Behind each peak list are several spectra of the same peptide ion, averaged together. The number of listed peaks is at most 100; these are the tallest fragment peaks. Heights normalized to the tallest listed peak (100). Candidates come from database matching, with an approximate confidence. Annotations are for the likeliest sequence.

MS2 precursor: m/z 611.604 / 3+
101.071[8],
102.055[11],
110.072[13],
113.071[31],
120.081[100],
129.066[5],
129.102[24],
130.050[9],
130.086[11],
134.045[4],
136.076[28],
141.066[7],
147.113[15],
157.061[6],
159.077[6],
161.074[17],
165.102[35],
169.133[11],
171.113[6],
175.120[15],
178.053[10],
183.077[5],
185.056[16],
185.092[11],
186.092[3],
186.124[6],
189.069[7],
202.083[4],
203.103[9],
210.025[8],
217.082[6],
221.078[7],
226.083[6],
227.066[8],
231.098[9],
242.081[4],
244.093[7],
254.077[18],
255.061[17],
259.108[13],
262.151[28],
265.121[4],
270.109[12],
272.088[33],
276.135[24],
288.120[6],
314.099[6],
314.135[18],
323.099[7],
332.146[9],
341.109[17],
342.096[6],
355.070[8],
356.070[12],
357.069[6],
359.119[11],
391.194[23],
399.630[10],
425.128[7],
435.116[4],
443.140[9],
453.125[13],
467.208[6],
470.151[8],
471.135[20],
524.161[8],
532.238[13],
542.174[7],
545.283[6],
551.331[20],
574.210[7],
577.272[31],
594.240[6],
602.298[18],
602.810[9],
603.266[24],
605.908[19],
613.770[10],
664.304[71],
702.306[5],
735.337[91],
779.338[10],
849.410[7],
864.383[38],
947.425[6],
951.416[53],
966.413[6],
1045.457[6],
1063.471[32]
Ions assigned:
- 134.045: y1+ +D
- 221.078: y2+ +S
- 574.210: y5+ +HDT
- 702.306: y6+ +K
- 966.413: y8+ +TY
- 1063.471: y9+ +P
- 532.238: y9++
- 613.770: y10++ +Y
- 779.338: y13++ +TTE
- 276.135: b2+ +FQ
- 1045.457: y9-H2O+
- 259.108: b2-NH3+
- 951.416: b8-NH3+
- 314.135: TTE-H2O internal
- 332.146: TTE internal
- 101.071: Q immonium
- 102.055: E immonium
- 110.072: H immonium
- 120.081: F immonium
- 136.076: Y immonium
Candidate sequences:
- FQTTEYPTYKHDTSD (near certain)
Chemical formula: C81H113N19O30; Share of listed intensity explained: 28%; Bonds covered: 8 of 14; Species: Escherichia coli

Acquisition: The sample was taken from Escherichia coli. Peptide fragmentation: HCD.